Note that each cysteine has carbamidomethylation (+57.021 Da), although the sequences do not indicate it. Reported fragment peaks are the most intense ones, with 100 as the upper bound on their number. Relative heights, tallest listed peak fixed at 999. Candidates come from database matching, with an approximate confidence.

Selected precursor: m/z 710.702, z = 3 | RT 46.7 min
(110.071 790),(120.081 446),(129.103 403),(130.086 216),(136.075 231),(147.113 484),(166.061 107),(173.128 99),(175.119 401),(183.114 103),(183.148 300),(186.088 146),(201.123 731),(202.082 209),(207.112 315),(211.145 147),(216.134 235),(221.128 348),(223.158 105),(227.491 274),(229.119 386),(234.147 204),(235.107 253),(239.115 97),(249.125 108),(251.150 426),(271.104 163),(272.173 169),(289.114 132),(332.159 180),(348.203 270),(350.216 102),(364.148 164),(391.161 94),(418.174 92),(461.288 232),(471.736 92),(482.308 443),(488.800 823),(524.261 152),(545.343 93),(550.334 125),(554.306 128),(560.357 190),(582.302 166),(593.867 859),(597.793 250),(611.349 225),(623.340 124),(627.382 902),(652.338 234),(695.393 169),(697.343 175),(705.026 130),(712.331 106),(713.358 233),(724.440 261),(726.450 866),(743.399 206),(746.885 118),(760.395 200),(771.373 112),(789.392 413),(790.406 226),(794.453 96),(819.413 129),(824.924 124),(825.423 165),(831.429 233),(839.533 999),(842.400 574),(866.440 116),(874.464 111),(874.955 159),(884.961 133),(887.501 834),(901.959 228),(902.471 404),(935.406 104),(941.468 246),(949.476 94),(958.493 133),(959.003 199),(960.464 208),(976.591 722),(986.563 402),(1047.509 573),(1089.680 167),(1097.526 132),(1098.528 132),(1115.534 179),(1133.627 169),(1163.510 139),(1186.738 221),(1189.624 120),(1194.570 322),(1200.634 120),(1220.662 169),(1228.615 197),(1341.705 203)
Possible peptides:
1) NLRDVDEVSSLLHTSVMSK [high]
PTMs: none; Calculated mass: 2129.0787 Da; Bond coverage: 10 of 18; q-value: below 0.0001; Protein: T-complex protein 1 subunit theta (CCT8, Q3ZCI9); Neutral mass: 2129.084 Da; Residues the ladder does not order: N1-D6, S15-M17
Annotation:
ion	m/z
y1+	147.113
y2+	234.147
y6+	652.338
y7+	789.392
y8+	902.471
y11+	1189.624
b6+	713.358
b7+	842.400
b8+	941.468
b10+	1115.534
b11+	1228.615
b12+	1341.705
b14++	790.406
y1-H2O+	129.103
y1-NH3+	130.086
y2-H2O+	216.134
b10-H2O+	1097.526
b15-H2O++	824.924
precursor-NH3+++	705.026
imm. H	110.071
b15-H2O++ 13C	825.423
b10-H2O+ 13C	1098.528
Probably mixed in: SNSFVYLEPLPR, charge 2, m/z 711.38; its peaks: y1+ 175.119, b2+ 202.082, y2+ 272.173, b3+ 289.114, y4+ 482.308, y5+ 611.349, y6+ 724.440, y7+ 887.501, y8+ 986.563, y10+ 1220.662

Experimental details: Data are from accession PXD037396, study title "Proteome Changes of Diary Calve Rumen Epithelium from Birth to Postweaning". Source organism: Bos taurus. Sample conditions: strain: Holstein; material: rumen epithelium. Cleavage enzyme: trypsin. Data were collected with HCD fragmentation on Q Exactive HF.